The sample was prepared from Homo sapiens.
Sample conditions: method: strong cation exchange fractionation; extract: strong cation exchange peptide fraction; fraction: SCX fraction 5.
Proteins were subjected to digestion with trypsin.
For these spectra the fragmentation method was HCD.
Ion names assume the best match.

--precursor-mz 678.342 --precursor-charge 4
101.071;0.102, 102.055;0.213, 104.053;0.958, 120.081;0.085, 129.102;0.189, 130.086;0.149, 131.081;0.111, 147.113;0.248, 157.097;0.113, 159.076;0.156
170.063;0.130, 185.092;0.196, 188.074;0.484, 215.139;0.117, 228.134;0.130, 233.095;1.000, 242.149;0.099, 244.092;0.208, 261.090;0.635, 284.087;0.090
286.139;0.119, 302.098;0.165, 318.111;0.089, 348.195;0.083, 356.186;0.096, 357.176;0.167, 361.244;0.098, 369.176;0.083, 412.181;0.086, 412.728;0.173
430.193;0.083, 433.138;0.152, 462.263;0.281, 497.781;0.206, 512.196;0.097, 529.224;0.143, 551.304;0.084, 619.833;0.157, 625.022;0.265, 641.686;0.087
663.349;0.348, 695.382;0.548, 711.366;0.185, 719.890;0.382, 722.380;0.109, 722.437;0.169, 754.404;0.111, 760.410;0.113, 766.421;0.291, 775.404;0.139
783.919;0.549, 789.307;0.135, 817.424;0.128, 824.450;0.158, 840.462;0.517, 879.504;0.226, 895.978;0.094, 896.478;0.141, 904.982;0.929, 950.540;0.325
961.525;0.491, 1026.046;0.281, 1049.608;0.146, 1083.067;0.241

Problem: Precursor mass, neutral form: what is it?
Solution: Neutral mass: 2709.339 Da; formula: (m/z − 1.00728) × 4.

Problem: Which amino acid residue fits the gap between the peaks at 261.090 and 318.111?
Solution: Peak-to-peak difference 57.021; matches glycine (G), residue mass 57.021.

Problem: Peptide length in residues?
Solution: Number of residues: 24.

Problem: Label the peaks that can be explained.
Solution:
m/z 233.095: a(2)
m/z 104.053: imm(M)
m/z 904.982: y(16)²⁺
m/z 261.090: b(2)
m/z 783.919: y(14)²⁺
m/z 840.462: y(15)²⁺
m/z 961.525: y(17)²⁺
m/z 719.890: y(13)²⁺
m/z 663.349: y(12)²⁺
m/z 1026.046: y(18)²⁺
m/z 147.113: y(1)
m/z 1083.067: y(19)²⁺
m/z 102.055: imm(E)
m/z 244.092: internal NE
m/z 129.102: y(1)-H2O
m/z 357.176: internal LNE
m/z 302.098: internal EGD
m/z 619.833: y(11)²⁺
m/z 433.138: b(4)
m/z 130.086: y(1)-NH3
m/z 896.478: y(16)-NH3²⁺
m/z 775.404: y(14)-NH3²⁺
m/z 789.307: b(7)
m/z 228.134: internal LN
m/z 817.424: y(22)³⁺
m/z 286.139: internal GDL
m/z 215.139: internal TL
m/z 722.380: y(19)³⁺
m/z 101.071: imm(Q)
m/z 242.149: internal IQ
m/z 361.244: y(3)
m/z 895.978: y(16)-H2O²⁺
m/z 284.087: internal EGD-H2O
m/z 318.111: b(3)
m/z 551.304: y(10)²⁺

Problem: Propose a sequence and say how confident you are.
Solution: MEGDLNEIEIQLSHANRQAAETLK (99%)

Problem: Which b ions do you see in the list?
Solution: b2, b3, b4 and b7.